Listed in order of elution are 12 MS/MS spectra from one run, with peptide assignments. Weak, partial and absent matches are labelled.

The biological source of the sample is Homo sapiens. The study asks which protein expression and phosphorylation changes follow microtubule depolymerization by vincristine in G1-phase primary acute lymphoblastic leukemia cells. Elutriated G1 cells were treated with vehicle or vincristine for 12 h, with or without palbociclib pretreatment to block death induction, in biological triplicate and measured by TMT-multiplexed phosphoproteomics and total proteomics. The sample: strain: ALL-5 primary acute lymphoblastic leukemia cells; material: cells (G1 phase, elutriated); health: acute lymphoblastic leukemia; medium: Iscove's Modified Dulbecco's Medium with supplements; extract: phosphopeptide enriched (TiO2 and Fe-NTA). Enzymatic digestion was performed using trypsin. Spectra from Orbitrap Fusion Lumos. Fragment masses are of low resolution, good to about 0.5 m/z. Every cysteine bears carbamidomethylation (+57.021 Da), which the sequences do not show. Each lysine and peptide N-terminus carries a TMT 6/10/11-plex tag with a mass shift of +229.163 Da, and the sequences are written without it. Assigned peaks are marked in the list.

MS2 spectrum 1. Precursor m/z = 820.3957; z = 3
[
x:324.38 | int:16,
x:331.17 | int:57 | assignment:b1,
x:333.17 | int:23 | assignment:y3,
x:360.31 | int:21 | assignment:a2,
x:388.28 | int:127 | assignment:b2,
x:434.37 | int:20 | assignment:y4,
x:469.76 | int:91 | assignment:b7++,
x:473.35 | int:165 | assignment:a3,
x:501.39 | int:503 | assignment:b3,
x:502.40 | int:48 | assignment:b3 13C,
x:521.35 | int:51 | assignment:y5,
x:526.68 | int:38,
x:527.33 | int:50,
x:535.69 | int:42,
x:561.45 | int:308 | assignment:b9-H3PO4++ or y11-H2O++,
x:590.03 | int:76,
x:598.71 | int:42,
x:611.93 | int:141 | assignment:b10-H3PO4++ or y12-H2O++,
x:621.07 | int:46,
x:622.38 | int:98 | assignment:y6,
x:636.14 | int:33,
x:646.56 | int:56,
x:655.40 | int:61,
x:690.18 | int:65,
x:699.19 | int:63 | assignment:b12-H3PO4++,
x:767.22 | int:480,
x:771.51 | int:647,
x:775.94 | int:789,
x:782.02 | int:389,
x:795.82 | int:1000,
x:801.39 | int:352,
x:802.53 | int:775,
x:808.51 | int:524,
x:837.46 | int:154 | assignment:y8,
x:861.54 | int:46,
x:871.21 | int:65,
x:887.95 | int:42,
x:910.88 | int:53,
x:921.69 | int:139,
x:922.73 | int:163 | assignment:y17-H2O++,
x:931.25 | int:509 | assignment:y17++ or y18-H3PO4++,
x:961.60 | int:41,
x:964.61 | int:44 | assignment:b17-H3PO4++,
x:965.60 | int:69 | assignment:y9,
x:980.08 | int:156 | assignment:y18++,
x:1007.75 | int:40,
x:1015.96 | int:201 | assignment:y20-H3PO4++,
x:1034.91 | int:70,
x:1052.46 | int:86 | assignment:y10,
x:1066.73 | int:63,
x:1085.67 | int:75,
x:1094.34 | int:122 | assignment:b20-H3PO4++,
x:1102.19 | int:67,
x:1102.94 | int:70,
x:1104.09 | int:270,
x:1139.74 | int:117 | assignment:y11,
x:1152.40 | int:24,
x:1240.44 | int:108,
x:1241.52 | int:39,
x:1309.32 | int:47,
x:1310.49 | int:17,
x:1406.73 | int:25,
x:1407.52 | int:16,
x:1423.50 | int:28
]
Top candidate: TGLPPSRNS(ph)TSSQSQTSTASR
Confidence: 0.65
Close rivals: TGLPPS(ph)RNSTSSQSQTSTASR, 0.20; TGLPPSRNSTS(ph)SQSQTSTASR, 0.05
The site of the modification is ambiguous.

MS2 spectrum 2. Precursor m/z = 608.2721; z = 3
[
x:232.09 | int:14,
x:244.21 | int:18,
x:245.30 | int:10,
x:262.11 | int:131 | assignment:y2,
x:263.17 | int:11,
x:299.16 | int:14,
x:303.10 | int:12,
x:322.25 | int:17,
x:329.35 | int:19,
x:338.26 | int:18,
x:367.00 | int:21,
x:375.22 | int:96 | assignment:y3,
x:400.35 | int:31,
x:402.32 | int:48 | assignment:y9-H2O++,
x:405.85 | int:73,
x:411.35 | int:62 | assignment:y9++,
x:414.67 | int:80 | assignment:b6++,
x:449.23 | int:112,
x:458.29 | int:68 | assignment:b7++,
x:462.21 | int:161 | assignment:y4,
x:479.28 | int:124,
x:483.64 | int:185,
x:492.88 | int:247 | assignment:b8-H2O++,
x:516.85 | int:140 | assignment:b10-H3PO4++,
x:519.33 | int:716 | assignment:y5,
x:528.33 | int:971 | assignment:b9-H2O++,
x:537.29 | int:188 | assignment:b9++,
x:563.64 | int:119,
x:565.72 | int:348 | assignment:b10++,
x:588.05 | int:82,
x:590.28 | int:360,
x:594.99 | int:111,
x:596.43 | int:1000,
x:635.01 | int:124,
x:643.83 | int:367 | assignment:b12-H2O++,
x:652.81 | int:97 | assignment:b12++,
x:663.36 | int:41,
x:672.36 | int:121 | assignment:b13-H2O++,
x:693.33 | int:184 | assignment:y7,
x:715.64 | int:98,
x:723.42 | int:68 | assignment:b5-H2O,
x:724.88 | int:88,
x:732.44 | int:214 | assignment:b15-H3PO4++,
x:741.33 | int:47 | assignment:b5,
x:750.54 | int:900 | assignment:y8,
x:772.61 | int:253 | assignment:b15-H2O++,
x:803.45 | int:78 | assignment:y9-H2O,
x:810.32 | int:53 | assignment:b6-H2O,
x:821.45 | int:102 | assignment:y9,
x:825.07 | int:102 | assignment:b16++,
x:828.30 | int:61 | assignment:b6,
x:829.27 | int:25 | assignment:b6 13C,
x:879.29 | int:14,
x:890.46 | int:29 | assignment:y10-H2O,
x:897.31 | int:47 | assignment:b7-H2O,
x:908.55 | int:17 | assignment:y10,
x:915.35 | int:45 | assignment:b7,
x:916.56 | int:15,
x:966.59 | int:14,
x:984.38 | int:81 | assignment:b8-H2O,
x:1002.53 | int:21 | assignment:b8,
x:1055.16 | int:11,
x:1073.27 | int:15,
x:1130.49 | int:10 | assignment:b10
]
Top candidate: AGS(ph)ESSSSAGSSGSLSR
Confidence: 0.90
Close rivals: AGSES(ph)SSSAGSSGSLSR, 0.05
The site of the modification is ambiguous.
Explained intensity: 69%
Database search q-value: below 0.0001

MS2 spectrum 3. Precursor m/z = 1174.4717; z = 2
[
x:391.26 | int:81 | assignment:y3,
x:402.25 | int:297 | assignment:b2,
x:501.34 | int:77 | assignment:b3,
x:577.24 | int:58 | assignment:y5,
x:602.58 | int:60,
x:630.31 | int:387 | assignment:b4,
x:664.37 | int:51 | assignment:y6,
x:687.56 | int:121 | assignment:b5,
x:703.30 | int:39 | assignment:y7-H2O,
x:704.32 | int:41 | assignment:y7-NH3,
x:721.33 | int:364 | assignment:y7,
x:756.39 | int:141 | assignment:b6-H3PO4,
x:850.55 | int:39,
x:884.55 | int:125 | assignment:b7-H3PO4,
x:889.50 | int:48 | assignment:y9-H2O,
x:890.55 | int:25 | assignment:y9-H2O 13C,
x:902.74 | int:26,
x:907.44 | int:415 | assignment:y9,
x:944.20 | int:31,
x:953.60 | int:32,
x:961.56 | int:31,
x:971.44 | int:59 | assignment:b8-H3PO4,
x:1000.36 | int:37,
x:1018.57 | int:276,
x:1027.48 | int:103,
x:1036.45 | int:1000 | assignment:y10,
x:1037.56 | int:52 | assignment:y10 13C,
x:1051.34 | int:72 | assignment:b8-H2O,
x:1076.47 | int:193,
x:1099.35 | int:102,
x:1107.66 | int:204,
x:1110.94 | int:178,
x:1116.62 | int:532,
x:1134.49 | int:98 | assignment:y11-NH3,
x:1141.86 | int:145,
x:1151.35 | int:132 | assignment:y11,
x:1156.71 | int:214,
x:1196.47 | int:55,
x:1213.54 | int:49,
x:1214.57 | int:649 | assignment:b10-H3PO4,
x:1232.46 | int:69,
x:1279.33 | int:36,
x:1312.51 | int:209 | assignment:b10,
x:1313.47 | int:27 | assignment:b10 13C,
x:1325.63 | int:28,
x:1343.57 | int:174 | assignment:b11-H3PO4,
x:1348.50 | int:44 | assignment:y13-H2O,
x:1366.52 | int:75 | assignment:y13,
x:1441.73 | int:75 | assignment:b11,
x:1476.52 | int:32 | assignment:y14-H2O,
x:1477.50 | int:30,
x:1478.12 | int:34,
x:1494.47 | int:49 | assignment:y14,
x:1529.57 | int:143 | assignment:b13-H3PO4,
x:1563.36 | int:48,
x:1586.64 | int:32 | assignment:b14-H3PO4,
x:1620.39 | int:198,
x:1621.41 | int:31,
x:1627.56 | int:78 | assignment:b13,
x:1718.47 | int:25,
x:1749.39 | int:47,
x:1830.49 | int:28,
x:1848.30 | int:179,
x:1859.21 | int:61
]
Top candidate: GDVEGS(ph)QSQDEGEGSGESER
Confidence: 0.98
Close rivals: none found
Explained intensity: 63%
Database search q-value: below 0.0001

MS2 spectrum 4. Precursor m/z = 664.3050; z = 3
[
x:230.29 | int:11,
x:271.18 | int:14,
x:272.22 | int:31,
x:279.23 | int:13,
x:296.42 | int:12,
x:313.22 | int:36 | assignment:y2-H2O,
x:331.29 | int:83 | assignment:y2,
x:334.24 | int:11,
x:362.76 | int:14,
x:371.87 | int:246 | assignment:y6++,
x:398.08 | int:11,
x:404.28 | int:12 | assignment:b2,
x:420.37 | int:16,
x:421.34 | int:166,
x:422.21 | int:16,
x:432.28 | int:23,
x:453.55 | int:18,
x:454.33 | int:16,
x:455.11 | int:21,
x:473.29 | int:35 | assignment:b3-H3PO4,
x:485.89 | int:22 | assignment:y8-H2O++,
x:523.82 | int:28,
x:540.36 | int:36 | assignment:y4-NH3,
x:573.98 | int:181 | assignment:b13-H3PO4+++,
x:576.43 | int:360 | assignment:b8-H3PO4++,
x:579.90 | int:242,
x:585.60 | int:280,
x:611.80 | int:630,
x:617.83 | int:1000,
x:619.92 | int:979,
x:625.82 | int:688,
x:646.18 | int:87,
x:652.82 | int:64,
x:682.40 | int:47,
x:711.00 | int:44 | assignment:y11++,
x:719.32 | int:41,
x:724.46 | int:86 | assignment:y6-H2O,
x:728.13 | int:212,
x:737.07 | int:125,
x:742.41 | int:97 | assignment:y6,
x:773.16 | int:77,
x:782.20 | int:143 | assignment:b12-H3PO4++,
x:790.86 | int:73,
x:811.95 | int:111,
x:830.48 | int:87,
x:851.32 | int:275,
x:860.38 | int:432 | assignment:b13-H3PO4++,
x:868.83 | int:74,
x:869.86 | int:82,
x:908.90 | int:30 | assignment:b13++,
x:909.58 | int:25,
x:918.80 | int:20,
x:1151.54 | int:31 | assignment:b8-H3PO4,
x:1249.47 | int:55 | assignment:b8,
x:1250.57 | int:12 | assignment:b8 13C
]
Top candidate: SSS(ph)FREMDGQPERR
Confidence: 0.80
Close rivals: S(ph)SSFREMDGQPERR, 0.10; SS(ph)SFREMDGQPERR, 0.10
The site of the modification is ambiguous.

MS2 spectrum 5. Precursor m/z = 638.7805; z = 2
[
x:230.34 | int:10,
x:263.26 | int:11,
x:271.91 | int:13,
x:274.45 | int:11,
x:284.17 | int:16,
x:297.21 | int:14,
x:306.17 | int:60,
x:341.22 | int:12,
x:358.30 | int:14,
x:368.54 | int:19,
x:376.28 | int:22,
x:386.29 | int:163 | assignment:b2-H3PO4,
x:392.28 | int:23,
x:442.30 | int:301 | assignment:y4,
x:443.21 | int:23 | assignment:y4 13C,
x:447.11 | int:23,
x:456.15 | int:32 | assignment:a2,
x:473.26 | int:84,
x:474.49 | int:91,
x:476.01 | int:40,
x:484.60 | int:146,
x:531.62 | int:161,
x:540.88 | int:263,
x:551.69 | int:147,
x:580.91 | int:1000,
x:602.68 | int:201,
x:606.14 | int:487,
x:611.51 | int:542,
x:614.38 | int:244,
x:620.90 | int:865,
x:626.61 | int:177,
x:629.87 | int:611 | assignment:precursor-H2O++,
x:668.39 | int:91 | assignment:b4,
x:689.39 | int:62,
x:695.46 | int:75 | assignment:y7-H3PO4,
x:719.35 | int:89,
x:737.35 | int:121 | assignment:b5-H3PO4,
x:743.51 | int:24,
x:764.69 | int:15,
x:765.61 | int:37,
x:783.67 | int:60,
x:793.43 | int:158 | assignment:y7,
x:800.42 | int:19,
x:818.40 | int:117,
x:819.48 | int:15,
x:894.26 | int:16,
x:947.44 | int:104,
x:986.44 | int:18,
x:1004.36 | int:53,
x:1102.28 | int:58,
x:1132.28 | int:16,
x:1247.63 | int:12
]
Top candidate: SS(ph)PSS(ph)PAVR
Confidence: 0.70
Close rivals: S(ph)SPSS(ph)PAVR, 0.25
The site of the modification is ambiguous.

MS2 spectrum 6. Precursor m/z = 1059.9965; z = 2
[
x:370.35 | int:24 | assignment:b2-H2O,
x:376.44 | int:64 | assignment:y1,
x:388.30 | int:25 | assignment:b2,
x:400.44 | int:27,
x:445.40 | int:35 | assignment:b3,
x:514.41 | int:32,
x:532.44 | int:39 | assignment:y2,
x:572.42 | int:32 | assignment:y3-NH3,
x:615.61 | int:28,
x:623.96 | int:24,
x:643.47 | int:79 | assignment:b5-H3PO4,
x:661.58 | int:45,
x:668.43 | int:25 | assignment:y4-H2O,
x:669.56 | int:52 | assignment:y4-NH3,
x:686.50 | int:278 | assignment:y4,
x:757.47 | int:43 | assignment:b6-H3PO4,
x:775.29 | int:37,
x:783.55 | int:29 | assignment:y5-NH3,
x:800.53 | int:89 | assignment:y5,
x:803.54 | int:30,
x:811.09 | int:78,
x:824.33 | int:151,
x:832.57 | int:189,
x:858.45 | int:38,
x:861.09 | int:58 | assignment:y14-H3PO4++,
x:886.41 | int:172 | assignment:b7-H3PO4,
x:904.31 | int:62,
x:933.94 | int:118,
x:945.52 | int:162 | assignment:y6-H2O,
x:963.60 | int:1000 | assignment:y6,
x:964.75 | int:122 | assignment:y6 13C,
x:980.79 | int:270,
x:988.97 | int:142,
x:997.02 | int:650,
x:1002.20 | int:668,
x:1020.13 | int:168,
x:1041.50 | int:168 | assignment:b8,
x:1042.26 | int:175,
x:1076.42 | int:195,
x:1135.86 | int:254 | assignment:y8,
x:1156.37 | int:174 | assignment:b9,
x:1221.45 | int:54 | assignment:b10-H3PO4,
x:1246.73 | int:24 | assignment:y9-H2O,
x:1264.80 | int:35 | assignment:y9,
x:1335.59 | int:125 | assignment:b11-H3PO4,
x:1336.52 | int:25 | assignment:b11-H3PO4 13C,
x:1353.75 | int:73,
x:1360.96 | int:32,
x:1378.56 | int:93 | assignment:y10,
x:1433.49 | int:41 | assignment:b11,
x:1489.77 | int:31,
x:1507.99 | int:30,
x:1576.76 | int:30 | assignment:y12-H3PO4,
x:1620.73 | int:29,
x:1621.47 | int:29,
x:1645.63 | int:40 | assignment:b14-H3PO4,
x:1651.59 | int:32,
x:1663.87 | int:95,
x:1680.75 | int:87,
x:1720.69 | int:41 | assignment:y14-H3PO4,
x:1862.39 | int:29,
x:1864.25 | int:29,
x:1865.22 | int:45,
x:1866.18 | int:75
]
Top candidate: ASGS(ph)ENEGDYNPGRK
Confidence: 0.85
Close rivals: AS(ph)GSENEGDYNPGRK, 0.10
The site of the modification is ambiguous.
Explained intensity: 48%

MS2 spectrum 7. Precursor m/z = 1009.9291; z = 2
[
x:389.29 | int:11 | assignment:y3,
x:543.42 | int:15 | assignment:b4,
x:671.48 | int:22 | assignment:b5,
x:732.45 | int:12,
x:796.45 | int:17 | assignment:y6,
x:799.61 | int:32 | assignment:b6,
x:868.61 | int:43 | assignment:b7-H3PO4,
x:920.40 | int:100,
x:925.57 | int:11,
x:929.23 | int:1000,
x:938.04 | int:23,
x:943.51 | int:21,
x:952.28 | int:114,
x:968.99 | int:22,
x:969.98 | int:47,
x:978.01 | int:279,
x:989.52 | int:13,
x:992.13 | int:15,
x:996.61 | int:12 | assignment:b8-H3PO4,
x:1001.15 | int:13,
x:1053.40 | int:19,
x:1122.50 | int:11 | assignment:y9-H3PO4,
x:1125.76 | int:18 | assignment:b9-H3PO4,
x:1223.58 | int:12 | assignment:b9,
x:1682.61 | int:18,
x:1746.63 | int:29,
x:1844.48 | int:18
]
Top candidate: GAGQQQS(ph)QEMM(ox)EVDR
Confidence: 0.50
Close rivals: GAGQQQS(ph)QEM(ox)MEVDR, 0.40
The site of the modification is ambiguous.

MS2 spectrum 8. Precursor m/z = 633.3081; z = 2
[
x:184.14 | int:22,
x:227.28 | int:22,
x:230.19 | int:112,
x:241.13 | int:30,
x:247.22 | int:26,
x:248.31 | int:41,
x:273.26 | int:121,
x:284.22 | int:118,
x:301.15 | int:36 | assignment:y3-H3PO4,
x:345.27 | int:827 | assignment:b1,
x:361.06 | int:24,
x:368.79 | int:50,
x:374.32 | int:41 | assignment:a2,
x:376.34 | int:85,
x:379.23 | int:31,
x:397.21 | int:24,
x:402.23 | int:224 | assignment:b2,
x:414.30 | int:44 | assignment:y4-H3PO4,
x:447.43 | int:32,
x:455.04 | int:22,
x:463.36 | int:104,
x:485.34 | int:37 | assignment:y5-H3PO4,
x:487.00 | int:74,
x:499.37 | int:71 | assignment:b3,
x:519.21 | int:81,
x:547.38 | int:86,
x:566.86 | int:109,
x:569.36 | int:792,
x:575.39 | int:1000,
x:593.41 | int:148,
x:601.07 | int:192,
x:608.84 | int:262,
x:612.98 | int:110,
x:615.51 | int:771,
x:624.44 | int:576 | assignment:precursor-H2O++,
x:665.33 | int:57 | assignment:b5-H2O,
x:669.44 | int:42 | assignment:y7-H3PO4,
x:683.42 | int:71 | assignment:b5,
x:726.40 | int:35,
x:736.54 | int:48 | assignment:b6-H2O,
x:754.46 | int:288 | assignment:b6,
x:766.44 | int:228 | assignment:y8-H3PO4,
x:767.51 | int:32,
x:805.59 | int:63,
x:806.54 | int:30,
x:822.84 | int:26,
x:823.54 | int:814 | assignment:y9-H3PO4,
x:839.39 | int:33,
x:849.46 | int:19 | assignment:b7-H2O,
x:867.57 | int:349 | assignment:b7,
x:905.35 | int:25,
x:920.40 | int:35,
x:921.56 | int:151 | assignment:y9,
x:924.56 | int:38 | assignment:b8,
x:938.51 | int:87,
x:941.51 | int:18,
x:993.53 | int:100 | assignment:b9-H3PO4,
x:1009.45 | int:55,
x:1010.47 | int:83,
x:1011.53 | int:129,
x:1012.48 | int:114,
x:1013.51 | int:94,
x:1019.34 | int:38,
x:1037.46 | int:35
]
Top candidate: DGPPSALGS(ph)R
Confidence: 0.99
Close rivals: none found
Explained intensity: 43%
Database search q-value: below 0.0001

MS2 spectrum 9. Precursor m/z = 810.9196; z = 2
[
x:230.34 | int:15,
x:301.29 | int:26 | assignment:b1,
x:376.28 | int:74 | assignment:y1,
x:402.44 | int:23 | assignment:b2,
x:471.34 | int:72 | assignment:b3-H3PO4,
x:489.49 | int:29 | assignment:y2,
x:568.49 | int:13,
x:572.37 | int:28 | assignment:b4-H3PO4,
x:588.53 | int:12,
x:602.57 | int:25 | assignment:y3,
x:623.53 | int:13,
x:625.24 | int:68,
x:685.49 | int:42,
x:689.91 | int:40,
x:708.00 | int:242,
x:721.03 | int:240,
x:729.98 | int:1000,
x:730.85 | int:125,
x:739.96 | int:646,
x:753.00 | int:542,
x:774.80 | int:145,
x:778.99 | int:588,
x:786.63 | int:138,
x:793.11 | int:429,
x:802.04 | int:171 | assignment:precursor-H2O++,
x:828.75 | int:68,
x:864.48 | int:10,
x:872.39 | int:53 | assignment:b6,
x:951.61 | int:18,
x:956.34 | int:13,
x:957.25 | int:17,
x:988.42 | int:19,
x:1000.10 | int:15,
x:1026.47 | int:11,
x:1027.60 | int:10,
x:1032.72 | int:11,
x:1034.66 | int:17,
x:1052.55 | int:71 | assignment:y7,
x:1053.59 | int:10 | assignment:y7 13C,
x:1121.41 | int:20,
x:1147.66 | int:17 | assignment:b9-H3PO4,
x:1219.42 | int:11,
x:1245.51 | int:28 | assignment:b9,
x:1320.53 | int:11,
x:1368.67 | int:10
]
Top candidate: ATS(ph)TSDM(ox)LLK
Confidence: 0.90
Close rivals: none found
Explained intensity: 12%

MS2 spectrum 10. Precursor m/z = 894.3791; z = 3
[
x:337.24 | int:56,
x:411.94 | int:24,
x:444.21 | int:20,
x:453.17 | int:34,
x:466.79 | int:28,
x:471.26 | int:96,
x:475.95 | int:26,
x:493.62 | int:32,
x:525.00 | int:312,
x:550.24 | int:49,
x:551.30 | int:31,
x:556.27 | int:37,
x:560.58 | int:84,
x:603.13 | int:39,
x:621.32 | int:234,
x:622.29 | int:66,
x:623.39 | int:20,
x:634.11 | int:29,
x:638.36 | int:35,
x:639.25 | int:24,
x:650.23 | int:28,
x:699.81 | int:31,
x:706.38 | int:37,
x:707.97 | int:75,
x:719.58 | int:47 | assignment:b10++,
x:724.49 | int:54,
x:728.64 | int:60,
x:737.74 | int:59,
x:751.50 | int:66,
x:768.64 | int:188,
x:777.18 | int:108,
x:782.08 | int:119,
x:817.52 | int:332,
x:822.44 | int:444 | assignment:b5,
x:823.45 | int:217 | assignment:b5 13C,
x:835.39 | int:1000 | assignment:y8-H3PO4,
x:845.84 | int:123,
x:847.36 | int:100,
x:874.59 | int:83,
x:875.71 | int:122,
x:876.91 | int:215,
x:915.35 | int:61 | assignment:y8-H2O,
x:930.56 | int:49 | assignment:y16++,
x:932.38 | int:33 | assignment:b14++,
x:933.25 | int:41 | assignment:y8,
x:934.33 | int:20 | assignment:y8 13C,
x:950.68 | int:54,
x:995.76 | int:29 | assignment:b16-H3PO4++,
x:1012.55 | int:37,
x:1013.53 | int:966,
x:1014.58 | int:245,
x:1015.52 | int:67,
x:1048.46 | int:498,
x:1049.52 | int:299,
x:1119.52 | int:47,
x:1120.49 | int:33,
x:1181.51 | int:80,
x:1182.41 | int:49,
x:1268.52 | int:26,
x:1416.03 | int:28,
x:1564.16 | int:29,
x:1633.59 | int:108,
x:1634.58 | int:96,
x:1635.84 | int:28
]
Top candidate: MNSFLEYPILS(ph)SGDS(ph)GTCSAR
Confidence: 0.15
Close rivals: MNSFLEYPILS(ph)SGDSGTCS(ph)AR, 0.10; MNSFLEYPILSS(ph)GDS(ph)GTCSAR, 0.10; MNSFLEYPILSS(ph)GDSGTCS(ph)AR, 0.05; other, 0.60
The site of the modification is ambiguous.

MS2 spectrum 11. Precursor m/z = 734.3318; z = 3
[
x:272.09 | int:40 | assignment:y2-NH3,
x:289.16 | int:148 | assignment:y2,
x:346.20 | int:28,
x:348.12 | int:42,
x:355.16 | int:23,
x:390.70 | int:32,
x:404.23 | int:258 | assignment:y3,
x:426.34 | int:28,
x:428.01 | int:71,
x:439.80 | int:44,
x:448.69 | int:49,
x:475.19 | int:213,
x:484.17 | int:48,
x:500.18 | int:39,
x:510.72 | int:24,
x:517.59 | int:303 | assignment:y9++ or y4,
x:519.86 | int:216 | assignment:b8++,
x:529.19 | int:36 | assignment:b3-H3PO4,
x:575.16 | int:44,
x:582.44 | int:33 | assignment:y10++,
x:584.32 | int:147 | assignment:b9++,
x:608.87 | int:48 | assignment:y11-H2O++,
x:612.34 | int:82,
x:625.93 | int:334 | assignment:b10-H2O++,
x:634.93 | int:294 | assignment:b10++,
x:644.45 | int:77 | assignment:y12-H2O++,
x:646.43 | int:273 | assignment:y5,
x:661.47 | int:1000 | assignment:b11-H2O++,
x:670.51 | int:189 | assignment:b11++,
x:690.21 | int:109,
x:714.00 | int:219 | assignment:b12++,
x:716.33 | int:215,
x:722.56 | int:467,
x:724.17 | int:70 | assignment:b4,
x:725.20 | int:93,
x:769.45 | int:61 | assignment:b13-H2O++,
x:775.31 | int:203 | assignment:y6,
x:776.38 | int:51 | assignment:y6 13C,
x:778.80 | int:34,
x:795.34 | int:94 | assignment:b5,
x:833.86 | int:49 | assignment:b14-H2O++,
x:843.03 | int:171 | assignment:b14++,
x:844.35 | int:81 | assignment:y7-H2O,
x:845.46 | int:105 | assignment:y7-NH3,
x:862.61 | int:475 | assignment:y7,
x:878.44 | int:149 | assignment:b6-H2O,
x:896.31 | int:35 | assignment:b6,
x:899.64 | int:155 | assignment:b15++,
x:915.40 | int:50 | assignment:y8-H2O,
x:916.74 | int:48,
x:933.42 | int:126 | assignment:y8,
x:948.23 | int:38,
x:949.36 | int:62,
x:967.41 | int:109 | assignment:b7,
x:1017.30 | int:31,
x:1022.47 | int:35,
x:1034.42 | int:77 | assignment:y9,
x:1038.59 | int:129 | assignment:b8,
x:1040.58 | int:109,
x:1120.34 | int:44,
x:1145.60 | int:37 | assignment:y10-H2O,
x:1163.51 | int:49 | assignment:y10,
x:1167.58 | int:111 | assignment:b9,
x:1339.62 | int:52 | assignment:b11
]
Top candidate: TES(ph)PATAAETASEELDNR
Confidence: 0.85
Close rivals: T(ph)ESPATAAETASEELDNR, 0.10
The site of the modification is ambiguous.
Explained intensity: 75%

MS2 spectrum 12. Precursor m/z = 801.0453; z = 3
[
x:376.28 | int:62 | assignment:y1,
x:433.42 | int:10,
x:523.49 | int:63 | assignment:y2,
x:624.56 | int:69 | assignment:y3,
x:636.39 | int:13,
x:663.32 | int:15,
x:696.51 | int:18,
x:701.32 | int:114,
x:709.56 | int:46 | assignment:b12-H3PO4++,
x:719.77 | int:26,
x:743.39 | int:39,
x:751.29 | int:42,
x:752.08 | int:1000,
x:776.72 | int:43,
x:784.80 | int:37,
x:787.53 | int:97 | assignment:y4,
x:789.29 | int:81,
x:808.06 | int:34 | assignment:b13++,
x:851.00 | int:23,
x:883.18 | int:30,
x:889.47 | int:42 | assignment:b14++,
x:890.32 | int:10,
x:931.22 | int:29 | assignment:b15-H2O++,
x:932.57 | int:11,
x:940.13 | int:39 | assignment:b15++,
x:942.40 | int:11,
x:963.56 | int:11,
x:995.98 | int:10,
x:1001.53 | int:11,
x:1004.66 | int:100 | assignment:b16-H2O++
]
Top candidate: GSLTGS(ph)ETDNEDVYTFK
Confidence: 0.35
Close rivals: GS(ph)LTGSETDNEDVYTFK, 0.30; GSLTGSET(ph)DNEDVYTFK, 0.15; GSLT(ph)GSETDNEDVYTFK, 0.10
The site of the modification is ambiguous.